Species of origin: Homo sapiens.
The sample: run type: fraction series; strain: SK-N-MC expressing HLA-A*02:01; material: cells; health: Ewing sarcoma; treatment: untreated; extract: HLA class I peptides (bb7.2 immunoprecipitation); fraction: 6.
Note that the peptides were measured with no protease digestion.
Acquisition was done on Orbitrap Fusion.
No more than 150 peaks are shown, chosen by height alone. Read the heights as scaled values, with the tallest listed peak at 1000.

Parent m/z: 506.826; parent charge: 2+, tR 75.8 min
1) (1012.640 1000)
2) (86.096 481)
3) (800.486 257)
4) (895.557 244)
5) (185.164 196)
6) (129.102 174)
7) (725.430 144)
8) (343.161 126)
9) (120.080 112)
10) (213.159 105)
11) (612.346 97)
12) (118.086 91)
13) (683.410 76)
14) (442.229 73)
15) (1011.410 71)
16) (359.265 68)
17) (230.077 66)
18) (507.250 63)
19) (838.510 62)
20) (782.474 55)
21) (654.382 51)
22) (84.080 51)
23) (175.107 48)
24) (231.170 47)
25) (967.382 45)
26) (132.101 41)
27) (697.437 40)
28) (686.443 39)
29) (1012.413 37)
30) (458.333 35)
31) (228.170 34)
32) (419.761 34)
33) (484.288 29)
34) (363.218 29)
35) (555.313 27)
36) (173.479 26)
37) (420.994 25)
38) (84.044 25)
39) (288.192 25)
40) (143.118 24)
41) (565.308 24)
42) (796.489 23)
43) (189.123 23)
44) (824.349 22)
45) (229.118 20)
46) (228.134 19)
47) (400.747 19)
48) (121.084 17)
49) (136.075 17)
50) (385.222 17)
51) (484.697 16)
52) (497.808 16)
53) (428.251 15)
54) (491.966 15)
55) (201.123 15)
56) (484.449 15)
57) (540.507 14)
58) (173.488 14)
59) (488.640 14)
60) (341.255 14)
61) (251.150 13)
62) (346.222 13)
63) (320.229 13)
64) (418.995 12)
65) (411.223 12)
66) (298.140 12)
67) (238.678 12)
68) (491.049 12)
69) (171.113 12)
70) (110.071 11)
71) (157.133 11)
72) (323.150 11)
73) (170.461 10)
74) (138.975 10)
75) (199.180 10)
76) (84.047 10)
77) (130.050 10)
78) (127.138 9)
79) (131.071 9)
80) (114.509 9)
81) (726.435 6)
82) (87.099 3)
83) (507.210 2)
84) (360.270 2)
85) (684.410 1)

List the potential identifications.
VLNDIVKIV (confidence 99%)

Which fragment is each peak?
mz,ion
118.086,y1
231.170,y2
359.265,y3
458.333,y4
686.443,y6
800.486,y7
400.747,y7++
213.159,b2
442.229,b4
555.313,b5
654.382,b6
782.474,b7
895.557,b8
341.255,y3-H2O
185.164,a2
1012.640,parent
343.161,int. LND
84.080,Imm-K-NH3
86.096,Imm-L/I
87.099,Imm-L/I isotope
360.270,y3 isotope